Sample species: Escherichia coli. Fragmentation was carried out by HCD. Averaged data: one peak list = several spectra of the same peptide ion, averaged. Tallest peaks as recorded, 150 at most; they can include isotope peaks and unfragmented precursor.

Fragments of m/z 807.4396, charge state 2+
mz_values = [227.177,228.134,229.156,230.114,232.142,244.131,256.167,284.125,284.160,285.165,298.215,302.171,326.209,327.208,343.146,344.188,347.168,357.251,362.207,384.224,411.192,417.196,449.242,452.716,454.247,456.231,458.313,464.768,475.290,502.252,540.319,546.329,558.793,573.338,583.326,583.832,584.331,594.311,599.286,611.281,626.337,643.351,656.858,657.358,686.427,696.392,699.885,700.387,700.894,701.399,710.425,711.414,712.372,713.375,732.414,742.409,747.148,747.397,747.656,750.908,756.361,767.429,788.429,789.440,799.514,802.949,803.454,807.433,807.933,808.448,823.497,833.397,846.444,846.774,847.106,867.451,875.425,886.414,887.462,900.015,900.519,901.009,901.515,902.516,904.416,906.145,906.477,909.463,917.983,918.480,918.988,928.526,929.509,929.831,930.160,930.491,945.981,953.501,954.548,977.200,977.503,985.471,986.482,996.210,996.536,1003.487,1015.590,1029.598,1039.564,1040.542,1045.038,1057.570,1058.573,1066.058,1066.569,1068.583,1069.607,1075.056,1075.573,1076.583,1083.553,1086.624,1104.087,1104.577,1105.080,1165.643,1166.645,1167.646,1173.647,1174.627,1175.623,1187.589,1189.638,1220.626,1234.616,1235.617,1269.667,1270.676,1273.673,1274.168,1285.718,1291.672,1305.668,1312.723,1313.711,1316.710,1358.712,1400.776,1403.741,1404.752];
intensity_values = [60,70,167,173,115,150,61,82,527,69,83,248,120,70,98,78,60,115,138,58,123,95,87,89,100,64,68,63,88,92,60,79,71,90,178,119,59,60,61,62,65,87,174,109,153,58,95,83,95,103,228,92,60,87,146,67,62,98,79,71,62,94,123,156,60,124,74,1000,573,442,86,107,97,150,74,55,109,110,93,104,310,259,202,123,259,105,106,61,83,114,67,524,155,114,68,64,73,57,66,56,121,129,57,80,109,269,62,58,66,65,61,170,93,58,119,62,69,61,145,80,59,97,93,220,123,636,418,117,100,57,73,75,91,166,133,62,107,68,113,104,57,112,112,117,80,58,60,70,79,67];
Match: STIFPNMIGLTIAVH - 99%
Modified residues: none | Chemical formula: C74H120N18O20S | Calculated mass: 1612.8647 Da | Explained intensity: 32% | Bonds covered: 8 of 14 | Protein: Small ribosomal subunit protein uS19 (rpsS, P0A7U3) | Residues: 38-52 | Taxon: Escherichia coli
Marked peaks: 284.160 (b3-H2O), 285.165 (b3-H2O M+1), 302.171 (b3), 343.146 (internal PNM), 362.207 (internal TIF), 449.242 (b4), 456.231 (internal PNMI), 540.319 (y5), 583.326 (y11²⁺), 583.832 (y11²⁺ M+1), 584.331 (y11²⁺ M+2), 626.337 (internal PNMIGL), 656.858 (y12²⁺), 657.358 (y12²⁺ M+1), 710.425 (y7), 807.433 (parent²⁺), 807.933 (parent²⁺ M+1), 808.448 (parent²⁺ M+2), 823.497 (y8), 954.548 (y9), 1068.583 (y10), 1165.643 (y11), 1166.645 (y11 M+1), 1167.646 (y11 M+2), 1175.623 (b11), 1312.723 (y12), 1313.711 (y12 M+1)